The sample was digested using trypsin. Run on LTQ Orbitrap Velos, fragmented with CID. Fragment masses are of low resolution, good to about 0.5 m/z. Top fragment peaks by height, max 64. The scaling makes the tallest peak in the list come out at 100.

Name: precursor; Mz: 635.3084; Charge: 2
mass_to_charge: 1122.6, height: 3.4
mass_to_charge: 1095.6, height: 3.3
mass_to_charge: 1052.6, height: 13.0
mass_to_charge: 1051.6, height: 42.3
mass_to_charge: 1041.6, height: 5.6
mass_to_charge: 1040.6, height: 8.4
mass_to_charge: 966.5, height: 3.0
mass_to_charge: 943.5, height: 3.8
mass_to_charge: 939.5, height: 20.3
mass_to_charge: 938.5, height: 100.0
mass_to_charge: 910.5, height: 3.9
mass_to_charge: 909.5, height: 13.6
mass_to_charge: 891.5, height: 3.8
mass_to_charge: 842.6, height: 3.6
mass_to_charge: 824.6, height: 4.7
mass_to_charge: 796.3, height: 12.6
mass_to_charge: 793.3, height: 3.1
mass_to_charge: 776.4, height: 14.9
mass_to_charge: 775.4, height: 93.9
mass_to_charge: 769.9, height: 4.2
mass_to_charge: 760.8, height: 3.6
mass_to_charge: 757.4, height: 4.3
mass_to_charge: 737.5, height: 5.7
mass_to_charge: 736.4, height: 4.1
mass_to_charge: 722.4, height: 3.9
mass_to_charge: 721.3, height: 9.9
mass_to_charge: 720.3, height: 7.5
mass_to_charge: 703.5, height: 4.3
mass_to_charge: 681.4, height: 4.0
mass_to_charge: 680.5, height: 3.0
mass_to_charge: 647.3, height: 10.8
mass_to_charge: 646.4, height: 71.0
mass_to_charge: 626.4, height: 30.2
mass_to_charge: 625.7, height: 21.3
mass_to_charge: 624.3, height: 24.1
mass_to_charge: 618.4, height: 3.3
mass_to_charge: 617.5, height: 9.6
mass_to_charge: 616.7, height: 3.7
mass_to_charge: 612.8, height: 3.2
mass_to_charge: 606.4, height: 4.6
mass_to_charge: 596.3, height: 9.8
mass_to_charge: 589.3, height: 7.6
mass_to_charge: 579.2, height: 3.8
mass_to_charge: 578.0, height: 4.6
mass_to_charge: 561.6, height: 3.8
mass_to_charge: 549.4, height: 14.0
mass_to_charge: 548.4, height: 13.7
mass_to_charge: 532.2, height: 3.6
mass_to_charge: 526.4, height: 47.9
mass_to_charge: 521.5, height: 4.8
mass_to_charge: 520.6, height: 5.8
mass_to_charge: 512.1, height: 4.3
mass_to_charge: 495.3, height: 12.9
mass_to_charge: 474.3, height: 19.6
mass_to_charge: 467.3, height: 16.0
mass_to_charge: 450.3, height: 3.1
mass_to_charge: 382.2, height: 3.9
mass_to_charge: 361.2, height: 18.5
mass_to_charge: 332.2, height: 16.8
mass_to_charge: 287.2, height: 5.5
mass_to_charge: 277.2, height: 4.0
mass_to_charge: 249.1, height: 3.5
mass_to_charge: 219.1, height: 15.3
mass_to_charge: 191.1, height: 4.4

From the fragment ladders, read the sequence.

A neutral mass of 1268.602 Da follows from the precursor at m/z 635.3084 with charge 2+.

y ladder, starting at 19.018 for water plus a proton, read from the C-terminus:
y? 361.2: +342.2 = a gap that fits R + W (order open)
y? 474.3: +113.1 = L/I
y? 589.3: +115.0 = D
y? 646.4: +57.1 = G
y? 775.4: +129.0 = E
y? 938.5: +163.1 = Y
y? 1051.6: +113.1 = L/I
y? 1122.6: +71.0 = A
Gap from the last y ion to MH+: 147.0 = F

For the b series, read from the N-terminus and start from a proton (1.007):
b2 219.1: +218.1 = a gap that fits A + F, or A + M(+15.99), or C + D, or M + S (order open)
b3 332.2: +113.1 = L/I
b4 495.3: +163.1 = Y
b5 624.3: +129.0 = E
b6 681.4: +57.1 = G
b7 796.3: +114.9 = D
b8 909.5: +113.2 = L/I
b9 966.5: +57.0 = G
b10 1095.6: +129.1 = E
Remainder from the last b ion to MH+ minus water: 156.0 = R

The sequence assigned to this spectrum is FALYEGDLGER, and its computed mass is 1268.604 Da. These steps cannot tell L from I.

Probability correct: 0.99
Identified fragments: y8 938.5 | y7 775.4 | y6 646.4 | y9²⁺ 526.4 | y9 1051.6 | precursor-H2O²⁺ 626.4 | b5 624.3 | y8 iso1 939.5 | y4 474.3 | y3 361.2 | b3 332.2 | a4 467.3 | b2 219.1 | y7 iso1 776.4 | b8 909.5 | y9 iso1 1052.6 | b4 495.3 | b7 796.3 | y6 iso1 647.3 | a5 596.3 | y5 589.3 | y2-NH3 287.2 | b5-H2O 606.4 | a2 191.1 | y7-H2O 757.4 | b6 681.4 | b8 iso1 910.5 | b8-H2O 891.5 | y10 1122.6 | b10 1095.6 | b9 966.5